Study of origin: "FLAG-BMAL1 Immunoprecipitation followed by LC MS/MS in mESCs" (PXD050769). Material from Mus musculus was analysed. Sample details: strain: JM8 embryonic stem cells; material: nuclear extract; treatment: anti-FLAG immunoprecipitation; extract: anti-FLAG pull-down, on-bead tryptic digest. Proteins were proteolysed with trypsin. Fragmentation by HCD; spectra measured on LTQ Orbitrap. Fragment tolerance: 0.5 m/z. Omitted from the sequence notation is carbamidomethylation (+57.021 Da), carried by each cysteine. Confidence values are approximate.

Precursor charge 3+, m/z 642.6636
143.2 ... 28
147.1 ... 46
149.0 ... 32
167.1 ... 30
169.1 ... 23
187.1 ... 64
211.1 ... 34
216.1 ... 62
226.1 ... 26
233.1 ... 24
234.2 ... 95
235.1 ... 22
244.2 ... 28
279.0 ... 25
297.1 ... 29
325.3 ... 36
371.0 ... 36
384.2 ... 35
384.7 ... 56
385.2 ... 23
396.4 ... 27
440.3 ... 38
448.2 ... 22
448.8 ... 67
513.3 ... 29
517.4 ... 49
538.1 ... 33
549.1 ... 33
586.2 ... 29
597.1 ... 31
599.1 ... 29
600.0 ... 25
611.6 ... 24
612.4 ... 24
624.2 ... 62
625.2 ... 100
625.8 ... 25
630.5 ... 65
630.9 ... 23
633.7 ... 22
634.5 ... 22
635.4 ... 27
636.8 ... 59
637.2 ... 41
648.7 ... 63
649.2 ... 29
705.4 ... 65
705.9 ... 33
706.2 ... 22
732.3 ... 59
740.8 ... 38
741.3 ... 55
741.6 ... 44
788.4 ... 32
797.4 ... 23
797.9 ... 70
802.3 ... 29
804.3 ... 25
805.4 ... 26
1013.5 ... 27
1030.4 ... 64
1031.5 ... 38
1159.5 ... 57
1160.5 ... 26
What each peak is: y1 +K (147.1), y2 +S (234.2), y3^2+ +V (167.1), y5 +AI (517.4), y6 +I (630.5), y8^2+ +EH (448.8), b6 (802.3), b8 +LD (1030.4), b9 +E (1159.5), b10^2+ +H (648.7), b11^2+ +I (705.4), b12^2+ +A (741.3), b13^2+ +I (797.9), a2 (233.1), precursor-H2O^3+ (636.8), b8 isotope (1031.5), b9 isotope (1160.5)
Proposed sequence: EMQRQELDEHIAIVSK
How sure: 99%
Next best: none close
Modifications: none | Chemical formula: C81H136N24O28S | Calculated mass: 1924.9677 Da | Matched intensity: 36% | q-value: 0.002 | Measured neutral mass: 1924.969 Da